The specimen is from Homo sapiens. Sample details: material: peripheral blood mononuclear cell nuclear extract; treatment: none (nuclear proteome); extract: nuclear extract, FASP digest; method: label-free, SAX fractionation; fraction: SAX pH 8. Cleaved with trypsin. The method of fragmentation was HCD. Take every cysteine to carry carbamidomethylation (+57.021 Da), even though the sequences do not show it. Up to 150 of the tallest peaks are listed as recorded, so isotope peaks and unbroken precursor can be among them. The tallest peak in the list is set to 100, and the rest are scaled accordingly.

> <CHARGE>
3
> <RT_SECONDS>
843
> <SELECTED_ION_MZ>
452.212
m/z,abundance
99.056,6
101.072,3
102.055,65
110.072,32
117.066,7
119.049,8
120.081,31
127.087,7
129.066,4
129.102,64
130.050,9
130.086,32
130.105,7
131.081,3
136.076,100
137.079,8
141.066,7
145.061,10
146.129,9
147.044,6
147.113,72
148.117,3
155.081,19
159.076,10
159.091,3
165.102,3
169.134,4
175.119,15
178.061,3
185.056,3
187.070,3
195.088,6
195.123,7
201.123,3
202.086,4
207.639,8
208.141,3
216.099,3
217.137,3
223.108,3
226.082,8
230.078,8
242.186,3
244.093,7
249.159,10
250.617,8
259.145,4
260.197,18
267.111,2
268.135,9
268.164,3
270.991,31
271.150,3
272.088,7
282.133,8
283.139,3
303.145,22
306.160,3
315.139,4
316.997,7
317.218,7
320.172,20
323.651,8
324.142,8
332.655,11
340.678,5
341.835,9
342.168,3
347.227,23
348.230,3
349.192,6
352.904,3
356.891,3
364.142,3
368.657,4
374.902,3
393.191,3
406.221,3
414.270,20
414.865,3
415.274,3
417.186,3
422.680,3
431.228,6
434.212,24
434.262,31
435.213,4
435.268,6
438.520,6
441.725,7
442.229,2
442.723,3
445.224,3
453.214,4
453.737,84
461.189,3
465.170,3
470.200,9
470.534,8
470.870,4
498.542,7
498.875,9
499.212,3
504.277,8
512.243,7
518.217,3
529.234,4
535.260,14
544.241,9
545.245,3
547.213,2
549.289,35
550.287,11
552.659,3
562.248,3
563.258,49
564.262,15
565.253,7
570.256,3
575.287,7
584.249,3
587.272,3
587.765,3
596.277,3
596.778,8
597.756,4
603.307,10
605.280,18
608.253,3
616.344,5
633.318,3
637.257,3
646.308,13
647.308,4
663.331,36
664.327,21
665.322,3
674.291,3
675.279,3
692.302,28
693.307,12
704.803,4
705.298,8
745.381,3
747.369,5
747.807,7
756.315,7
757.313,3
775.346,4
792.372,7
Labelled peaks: 147.113 [y1]; 260.197 [y2]; 347.227 [y3]; 434.262 [y4]; 549.289 [y5]; 663.331 [y6]; 792.372 [y7]; 320.172 [b2]; 434.212 [b3]; 563.258 [b4]; 282.133 [b4++]; 692.302 [b5]; 461.189 [b7++]; 129.102 [y1-H2O]; 130.086 [y1-NH3]; 242.186 [y2-H2O]; 646.308 [y6-NH3]; 775.346 [y7-NH3]; 587.765 [y10-NH3++]; 303.145 [b2-NH3]; 417.186 [b3-NH3]; 674.291 [b5-H2O]; 675.279 [b5-NH3]; 406.221 [a3]; 535.260 [a4]; 201.123 [internal-SL]; 216.099 [internal-NE-CO]; 226.082 [internal-NE-H2O]; 230.078 [internal-ND]; 244.093 [internal-NE]; 271.150 [internal-RN]; 529.234 [internal-RNEE]; 102.055 [imm(E)]; 136.076 [imm(Y)]; 130.105 [y1-H2O isotope]; 137.079 [imm(Y) isotope]; 148.117 [y1 isotope]; 348.230 [y3 isotope]; 435.213 [b3 isotope]; 435.268 [y4 isotope]; 550.287 [y5 isotope]; 564.262 [b4 isotope]; 647.308 [y6-NH3 isotope]; 693.307 [b5 isotope]
Top hit: YRNEENDSSLK
Probability: 0.99
Other possibilities: none
Modifications: none | Chemical formula: C55H87N17O23 | Explained intensity: 51% | Bond coverage: 9 of 10 | Taxon: Homo sapiens | Measured neutral mass: 1353.614 Da | Residues the ladder does not order: Y1-R2